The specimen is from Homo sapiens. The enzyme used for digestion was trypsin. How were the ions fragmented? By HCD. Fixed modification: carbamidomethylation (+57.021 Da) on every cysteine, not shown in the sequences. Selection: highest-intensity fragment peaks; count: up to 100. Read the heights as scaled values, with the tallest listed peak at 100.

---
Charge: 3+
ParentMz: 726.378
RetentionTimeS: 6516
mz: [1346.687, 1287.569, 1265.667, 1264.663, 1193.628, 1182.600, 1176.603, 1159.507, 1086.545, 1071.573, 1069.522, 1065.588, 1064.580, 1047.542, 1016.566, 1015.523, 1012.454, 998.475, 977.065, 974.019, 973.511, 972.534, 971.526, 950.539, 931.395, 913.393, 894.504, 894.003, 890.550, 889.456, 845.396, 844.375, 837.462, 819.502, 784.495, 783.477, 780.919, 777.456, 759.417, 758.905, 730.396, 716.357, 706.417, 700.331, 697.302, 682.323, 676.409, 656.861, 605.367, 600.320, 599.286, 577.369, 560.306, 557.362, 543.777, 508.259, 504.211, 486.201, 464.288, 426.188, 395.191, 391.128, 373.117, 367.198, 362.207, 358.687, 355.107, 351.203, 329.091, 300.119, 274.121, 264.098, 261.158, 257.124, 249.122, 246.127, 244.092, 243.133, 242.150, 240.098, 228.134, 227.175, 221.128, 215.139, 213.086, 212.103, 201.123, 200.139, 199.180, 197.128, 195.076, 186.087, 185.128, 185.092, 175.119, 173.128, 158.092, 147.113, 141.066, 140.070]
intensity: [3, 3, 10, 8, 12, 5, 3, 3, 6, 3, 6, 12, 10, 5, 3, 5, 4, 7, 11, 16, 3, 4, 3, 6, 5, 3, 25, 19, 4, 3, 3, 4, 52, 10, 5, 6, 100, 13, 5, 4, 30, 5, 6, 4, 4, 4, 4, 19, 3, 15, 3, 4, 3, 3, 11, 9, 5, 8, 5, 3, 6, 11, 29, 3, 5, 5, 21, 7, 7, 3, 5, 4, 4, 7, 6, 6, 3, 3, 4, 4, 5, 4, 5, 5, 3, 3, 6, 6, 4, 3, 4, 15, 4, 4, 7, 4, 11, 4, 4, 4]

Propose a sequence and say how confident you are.
ETCLITFLLAGIECPRGAR, probability 99%

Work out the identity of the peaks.
780.919 y14(2+), 837.462 y15(2+), 730.396 y13(2+), 373.117 b3-H2O, 894.504 y16(2+)+i, 894.003 y16(2+), 656.861 y12(2+), 974.019 y17(2+), 600.320 y11(2+), 391.128 b3, 158.092 y1-NH3, 543.777 y10(2+), 508.259 y9(2+), 486.201 b4-H2O, 998.475 y9-NH3, 175.119 y1, 246.127 CL-CO internal, 1069.522 y10-NH3, 249.122 TF internal, 1086.545 y10, 504.211 b4, 1182.600 y11-NH3, 358.687 y6(2+), 362.207 ITF internal, 215.139 IT internal, 221.128 TF-CO internal, 274.121 CL internal, 716.357 y6, 185.128 LA internal, 700.331 b6-H2O, 227.175 LI internal, 199.180 LI-CO internal, 261.158 FL internal, 242.150 LAG internal, 599.286 b5-H2O, 213.086 b2-H2O, 243.133 IE internal, 197.128 IT-H2O internal, 845.396 y7